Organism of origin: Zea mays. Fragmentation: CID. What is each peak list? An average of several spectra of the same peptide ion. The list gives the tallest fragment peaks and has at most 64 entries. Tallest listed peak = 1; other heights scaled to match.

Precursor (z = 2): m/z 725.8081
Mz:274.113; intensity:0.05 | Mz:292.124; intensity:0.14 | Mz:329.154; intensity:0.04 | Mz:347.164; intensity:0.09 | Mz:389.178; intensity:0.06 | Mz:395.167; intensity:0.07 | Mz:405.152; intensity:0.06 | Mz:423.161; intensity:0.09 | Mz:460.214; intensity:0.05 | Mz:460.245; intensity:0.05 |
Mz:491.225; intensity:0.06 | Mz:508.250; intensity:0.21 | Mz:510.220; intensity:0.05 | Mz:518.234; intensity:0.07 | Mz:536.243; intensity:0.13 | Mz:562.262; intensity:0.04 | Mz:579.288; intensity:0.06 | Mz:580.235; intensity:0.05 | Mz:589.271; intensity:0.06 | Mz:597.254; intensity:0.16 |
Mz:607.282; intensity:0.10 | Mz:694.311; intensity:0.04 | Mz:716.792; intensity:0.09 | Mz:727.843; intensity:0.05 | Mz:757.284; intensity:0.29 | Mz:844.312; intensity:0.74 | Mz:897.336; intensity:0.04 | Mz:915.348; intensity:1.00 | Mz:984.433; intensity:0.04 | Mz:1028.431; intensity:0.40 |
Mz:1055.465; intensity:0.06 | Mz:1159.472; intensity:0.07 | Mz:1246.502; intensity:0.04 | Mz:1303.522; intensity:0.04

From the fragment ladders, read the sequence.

Charge 2+ and m/z 725.8081 put the neutral mass of the precursor at 1449.602 Da.

We read the y series from the C-terminus, starting from water plus a proton (19.018):
y ion 347.164: +328.146 = a gap (residues unknown)
y ion 510.220: +163.056 = Y
y ion 597.254: +87.034 = S
y ion 757.284: +160.030 = a gap that fits C + G (order open)
y ion 844.312: +87.028 = S
y ion 915.348: +71.036 = A
y ion 1028.431: +113.083 = L/I
y ion 1159.472: +131.041 = M
y ion 1246.502: +87.030 = S
y ion 1303.522: +57.020 = G
What remains between the final y ion and the whole peptide (MH+)? 147.09 = F

The b series is read from the N-terminus and starts from a proton (1.007):
b ion 292.124: +291.117 = a gap that fits Q + Y (order open)
b ion 423.161: +131.037 = M
b ion 536.243: +113.082 = L/I
b ion 607.282: +71.039 = A
b ion 694.311: +87.029 = S

So far the sequence reads FGSMLAS<160.030>SY<328.146>, with masses in place of the unread parts. Mass does not tell L from I, so L stands for either.

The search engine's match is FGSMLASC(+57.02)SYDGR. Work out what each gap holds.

160.030 Da is C(+57.02), whose residues add up to 160.031.
328.146 Da is DGR, whose residues add up to 328.150.
Peptide mass: 1449.602 Da (calculated).

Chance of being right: 0.99
Fragment assignments: 274.113 (b3-H2O) | 292.124 (b3) | 329.154 (y3-H2O) | 347.164 (y3) | 389.178 (internal-GSML) | 395.167 (a4) | 405.152 (b4-H2O) | 423.161 (b4) | 508.250 (a5) | 510.220 (y4) | 518.234 (b5-H2O) | 536.243 (b5) | 579.288 (a6) | 580.235 (y10²⁺) | 589.271 (b6-H2O) | 597.254 (y5) | 607.282 (b6) | 694.311 (b7) | 716.792 (precursor-H2O²⁺) | 757.284 (y6) | 844.312 (y7) | 897.336 (y8-H2O) | 915.348 (y8) | 1028.431 (y9) | 1159.472 (y10) | 1246.502 (y11) | 1303.522 (y12)